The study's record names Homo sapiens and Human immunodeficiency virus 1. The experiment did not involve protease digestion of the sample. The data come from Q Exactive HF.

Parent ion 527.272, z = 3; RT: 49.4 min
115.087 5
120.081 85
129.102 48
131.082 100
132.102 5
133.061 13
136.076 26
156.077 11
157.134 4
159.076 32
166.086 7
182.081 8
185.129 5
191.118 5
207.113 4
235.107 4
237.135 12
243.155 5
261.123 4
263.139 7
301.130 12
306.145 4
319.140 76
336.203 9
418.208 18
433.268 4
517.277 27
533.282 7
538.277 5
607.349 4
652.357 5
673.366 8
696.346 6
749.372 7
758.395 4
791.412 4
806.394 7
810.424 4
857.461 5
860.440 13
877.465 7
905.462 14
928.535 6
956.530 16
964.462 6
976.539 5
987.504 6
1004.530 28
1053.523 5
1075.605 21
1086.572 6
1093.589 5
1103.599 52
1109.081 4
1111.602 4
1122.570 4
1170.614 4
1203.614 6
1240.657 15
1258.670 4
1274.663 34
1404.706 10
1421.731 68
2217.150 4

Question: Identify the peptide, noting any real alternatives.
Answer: {"SAFARYPNGVVVHY": 0.99}

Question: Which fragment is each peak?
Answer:
y1: 182.08
y2: 319.14
y3: 418.21
y4: 517.28
y6: 673.37
y11: 1274.66
y12: 1421.73
b2: 159.08
b3: 306.15
b5: 533.28
b6: 696.35
b9: 964.46
y2-H2O: 301.13
y12-NH3: 1404.71
a2: 131.08
int(VH): 237.14
int(YP): 261.12
int(VVH): 336.20
int(FARY): 538.28
imm(F): 120.08
imm(Y): 136.08

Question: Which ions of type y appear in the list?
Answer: y1, y2, y3, y4, y6, y11 and y12.

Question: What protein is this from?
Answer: Vam6/Vps39-like protein (VPS39, Q96JC1, Homo sapiens), residues 862 to 875.